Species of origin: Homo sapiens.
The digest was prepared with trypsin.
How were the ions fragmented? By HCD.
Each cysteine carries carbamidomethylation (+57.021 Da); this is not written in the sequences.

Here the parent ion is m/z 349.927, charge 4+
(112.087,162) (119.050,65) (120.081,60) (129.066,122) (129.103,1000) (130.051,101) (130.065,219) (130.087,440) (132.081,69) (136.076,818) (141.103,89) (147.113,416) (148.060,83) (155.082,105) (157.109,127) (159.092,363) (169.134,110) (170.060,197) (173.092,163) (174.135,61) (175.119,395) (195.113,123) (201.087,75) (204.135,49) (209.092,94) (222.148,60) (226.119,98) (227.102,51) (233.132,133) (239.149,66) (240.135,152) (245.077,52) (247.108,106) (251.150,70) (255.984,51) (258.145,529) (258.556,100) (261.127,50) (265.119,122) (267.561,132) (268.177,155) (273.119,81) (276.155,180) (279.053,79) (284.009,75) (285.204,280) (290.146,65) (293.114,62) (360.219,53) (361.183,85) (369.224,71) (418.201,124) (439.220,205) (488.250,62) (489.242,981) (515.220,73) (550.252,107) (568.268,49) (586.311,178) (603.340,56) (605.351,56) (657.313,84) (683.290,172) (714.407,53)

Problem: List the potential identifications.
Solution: {"RKWDKDEYEK": "99%"}

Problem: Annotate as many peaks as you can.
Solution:
| m/z | ion |
|---|---|
| 129.103 | y1-H2O |
| 136.076 | immonium Y |
| 258.145 | y2-H2O |
| 130.087 | y1-NH3 |
| 147.113 | y1 |
| 159.092 | immonium W |
| 285.204 | b2 |
| 439.220 | y3 |
| 276.155 | y2 |
| 586.311 | b4 |
| 683.290 | y5 |
| 112.087 | immonium R-NH3 |
| 268.177 | b2-NH3 |
| 550.252 | y4-H2O |
| 714.407 | b5 |
| 568.268 | y4 |

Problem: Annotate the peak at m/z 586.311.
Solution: m/z 586.311 is due to b4, that is, the first 4 residues (RKWD), charge 1+.

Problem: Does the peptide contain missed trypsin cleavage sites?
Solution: 3 in total, after R1, K2 and K5.

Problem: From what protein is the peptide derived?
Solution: Zinc finger matrin-type protein 2 (ZMAT2, Q96NC0), residues 14 to 23.

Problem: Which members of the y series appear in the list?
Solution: y1, y2, y3, y4 and y5.